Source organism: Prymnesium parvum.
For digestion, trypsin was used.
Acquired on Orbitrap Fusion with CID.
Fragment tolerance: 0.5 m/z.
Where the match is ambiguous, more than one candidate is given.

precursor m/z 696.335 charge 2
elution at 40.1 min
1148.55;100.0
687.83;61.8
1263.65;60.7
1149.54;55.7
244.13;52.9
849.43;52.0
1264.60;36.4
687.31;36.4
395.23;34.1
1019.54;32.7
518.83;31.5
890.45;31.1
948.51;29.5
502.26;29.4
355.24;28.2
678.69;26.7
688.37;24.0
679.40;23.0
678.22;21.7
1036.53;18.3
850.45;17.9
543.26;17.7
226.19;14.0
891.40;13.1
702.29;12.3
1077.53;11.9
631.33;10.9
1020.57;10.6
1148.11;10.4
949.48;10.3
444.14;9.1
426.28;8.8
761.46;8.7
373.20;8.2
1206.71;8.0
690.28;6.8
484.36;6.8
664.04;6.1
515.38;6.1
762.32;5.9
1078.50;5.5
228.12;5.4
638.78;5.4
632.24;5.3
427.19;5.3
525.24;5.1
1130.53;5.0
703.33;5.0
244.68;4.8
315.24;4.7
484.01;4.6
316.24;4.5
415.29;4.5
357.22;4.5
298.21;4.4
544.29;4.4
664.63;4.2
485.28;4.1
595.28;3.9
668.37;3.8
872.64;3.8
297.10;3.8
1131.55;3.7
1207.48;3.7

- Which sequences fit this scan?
  #1 KGEEVFAEEEPK - 0.99

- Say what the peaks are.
  b(10) at 1148.55, precursor-18(2+) at 687.83, y(11) at 1263.65, b(10) isotope at 1149.54, y(2) at 244.13, y(7) at 849.43, y(11) isotope at 1264.60, b(9) at 1019.54, b(8) at 890.45, y(8) at 948.51, y(4) at 502.26, y(3)-18 at 355.24, y(7) isotope at 850.45, b(5) at 543.26, y(2)-18 at 226.19, b(8) isotope at 891.40, y(6) at 702.29, y(9) at 1077.53, y(5) at 631.33, b(9) isotope at 1020.57, y(8) isotope at 949.48, b(4) at 444.14, b(4)-18 at 426.28, b(7) at 761.46, y(3) at 373.20, y(10) at 1206.71, b(6) at 690.28, y(4)-18 at 484.36, a(5) at 515.38, y(9) isotope at 1078.50, y(5) isotope at 632.24, b(5)-18 at 525.24, b(10)-18 at 1130.53, y(6) isotope at 703.33, b(3) at 315.24, b(3)-17 at 298.21, b(5) isotope at 544.29, b(3)-18 at 297.10

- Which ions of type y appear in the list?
  y2, y3, y4, y5, y6, y7, y8, y9, y10 and y11.

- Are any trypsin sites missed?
  Cleavage did not occur after K1; the total is 1.

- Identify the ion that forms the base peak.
  At m/z 1148.55: b(10), corresponding to the first 10 residues (KGEEVFAEEE), charge 1+.

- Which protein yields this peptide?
  60S ribosomal protein L6 (AB1Y20_004774, A0AB34IYI1), residues 132 to 143.